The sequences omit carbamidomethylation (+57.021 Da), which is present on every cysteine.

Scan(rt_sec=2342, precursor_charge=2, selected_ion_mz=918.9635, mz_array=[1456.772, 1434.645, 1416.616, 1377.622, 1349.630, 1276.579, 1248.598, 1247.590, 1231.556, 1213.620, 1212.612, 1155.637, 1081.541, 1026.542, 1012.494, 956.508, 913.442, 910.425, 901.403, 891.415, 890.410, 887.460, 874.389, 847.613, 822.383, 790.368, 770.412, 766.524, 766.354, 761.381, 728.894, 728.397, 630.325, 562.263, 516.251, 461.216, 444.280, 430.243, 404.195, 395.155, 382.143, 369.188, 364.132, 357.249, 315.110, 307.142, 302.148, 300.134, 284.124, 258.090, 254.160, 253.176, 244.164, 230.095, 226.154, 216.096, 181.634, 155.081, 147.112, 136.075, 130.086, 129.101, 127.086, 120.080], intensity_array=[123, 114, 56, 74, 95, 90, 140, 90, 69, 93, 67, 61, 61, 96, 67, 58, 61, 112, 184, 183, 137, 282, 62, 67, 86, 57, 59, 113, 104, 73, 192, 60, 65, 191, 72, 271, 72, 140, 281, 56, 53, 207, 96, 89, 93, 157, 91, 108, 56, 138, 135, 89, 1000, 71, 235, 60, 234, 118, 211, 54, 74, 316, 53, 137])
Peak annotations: y1 (147.112) | y2 (244.164) | y3 (357.249) | y4 (444.280) | y10 (1026.542) | y14^2+ (728.397) | b3 (382.143) | y1-18 (129.101) | y1-17 (130.086) | y2-18 (226.154) | b3-18 (364.132) | b12-18 (1276.579) | int. EGP (284.124) | int. PGF (302.148) | int. PGFK (430.243) | int. PGFKAE (630.325) | F immonium (120.080)
Rank 1: FSM[Oxidation]PGFKAEGPEVSLPK (confidence 0.90)
PTMs: oxidation on M3; Calculated monoisotopic mass: 1835.9128 Da; Error: -0.2 ppm; Backbone bonds with an ion: 6 of 16; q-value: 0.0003; Taxon: Mus musculus; Measured neutral mass: 1835.912 Da

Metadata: The origin of the sample is Mus musculus. Sample conditions: material: keratinocytes; genotype: Cre-inducible TurboID-MAP3K1 transgenic. The protein sample was treated with trypsin for digestion. These are HCD spectra acquired on Orbitrap Eclipse.